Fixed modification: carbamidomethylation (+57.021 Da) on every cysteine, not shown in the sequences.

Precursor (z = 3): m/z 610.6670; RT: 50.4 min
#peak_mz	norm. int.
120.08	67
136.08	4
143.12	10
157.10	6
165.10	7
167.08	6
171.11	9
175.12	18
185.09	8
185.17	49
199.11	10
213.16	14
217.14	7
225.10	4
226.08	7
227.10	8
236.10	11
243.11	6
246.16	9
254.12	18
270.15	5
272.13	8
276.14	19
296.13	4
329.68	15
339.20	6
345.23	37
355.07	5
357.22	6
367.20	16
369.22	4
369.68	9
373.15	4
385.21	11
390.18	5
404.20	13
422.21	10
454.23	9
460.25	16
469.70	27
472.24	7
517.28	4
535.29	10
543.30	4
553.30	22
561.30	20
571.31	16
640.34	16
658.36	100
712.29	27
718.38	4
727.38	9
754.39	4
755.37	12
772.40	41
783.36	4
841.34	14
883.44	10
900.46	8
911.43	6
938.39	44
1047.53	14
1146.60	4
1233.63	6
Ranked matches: {"VLPSSLSVFQNPTDVAR": "99%"}
Modifications: none
Monoisotopic mass: 1828.9683 Da
Intensity explained: 66%
Bonds covered: 12 of 16
Taxon: Homo sapiens
Measured neutral mass: 1828.979 Da
Residues the ladder does not order: V1-L2, P3-L6
Annotated peaks: 120.08 (imm. F); 143.12 (internal VA-CO); 157.10 (internal PS-CO); 167.08 (internal PS-H2O); 171.11 (internal VA); 175.12 (y1); 185.09 (internal PS); 185.17 (a2); 199.11 (internal PT); 213.16 (b2); 243.11 (internal QN); 246.16 (y2); 254.12 (internal PSS-H2O); 272.13 (internal PSS); 276.14 (internal FQ); 329.68 (y6(2+)); 345.23 (y3); 385.21 (internal LPSS); 390.18 (internal FQN); 460.25 (y4); 472.24 (internal PSSLS); 561.30 (y5); 571.31 (internal PSSLSV); 640.34 (y6-H2O); 658.36 (y6); 754.39 (y7-H2O); 755.37 (y7-NH3); 772.40 (y7); 883.44 (y8-NH3); 900.46 (y8); 1047.53 (y9); 1146.60 (y10); 1233.63 (y11)

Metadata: Taxon: Homo sapiens. Fragmentation: HCD.